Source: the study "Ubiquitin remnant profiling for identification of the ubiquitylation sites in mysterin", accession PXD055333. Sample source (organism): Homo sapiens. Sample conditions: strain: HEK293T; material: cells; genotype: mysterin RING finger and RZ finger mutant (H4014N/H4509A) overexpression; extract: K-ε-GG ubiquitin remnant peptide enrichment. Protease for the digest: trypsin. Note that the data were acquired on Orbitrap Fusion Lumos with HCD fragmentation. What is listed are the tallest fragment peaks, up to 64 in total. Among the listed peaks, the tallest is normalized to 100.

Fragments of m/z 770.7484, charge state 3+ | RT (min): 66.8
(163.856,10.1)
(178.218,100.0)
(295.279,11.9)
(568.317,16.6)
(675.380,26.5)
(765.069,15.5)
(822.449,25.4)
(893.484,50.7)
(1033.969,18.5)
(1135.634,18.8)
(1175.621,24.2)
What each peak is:
ion	m/z
y7	675.380
y8	822.449
y9	893.484
y10	1135.634
y10 2+	568.317
b12	1175.621
p-NH3 3+	765.069
First choice: QVLHGEALAGQAK[+114.0429]AFSAAASLR
Posterior probability: 0.60
Precursor neutral mass: 2309.223 Da